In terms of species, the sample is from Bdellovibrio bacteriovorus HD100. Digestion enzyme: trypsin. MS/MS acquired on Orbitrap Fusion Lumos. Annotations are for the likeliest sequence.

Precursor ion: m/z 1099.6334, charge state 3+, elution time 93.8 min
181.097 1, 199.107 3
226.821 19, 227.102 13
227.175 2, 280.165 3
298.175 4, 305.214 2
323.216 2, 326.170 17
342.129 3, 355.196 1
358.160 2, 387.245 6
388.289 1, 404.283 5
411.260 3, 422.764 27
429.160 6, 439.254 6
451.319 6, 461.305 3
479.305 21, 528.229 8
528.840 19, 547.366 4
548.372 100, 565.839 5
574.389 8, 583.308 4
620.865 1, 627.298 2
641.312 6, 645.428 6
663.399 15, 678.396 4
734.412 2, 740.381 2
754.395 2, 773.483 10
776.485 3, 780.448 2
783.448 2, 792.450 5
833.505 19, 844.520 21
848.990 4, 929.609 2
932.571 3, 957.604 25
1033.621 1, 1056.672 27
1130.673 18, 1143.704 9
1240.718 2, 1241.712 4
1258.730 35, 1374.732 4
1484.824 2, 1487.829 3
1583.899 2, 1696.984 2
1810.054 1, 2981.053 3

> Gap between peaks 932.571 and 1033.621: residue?
Peak-to-peak difference 101.050; matches threonine (T), residue mass 101.048.

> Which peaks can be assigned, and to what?
181.097: int PT-H2O, 199.107: int PT, 227.102: int PE, 227.175: int LI, 280.165: int PTV-H2O, 298.175: int PTV, 305.214: intact tag, 326.170: int PEV, 342.129: int DPE, 355.196: int PTVG, 358.160: int LDE, 404.283: b1, 429.160: int SDPE, 439.254: int PEVL, 451.319: y1, 461.305: b2, 548.372: y2, 565.839: y8++, 574.389: b3, 583.308: int PTVGLD, 645.428: b4, 663.399: y3, 773.483: b5, 776.485: y4, 792.450: y12-NH3++, 833.505: y5, 844.520: b6, 848.990: y13-NH3++, 929.609: a7, 932.571: y6, 957.604: b7, 1033.621: y7, 1056.672: b8, 1130.673: y8, 1143.704: b9, 1240.718: b10-H2O, 1241.712: b10-NH3, 1258.730: b10, 1374.732: y10, 1484.824: b12, 1487.829: y11, 1583.899: b13, 1696.984: b14, 1810.054: b15

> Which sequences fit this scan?
(tmtpro)-VGIAQAIVSDPEVLILDEPTVGLDPK(tmtpro)
Confidence: 99%

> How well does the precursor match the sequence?
Error +0.2 ppm vs. calculated m/z 1099.6331.

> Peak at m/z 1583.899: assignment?
You are looking at b13 at m/z 1583.899, which corresponds to the first 13 residues (VGIAQAIVSDPEV), charge 1+.

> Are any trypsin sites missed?
No missed sites.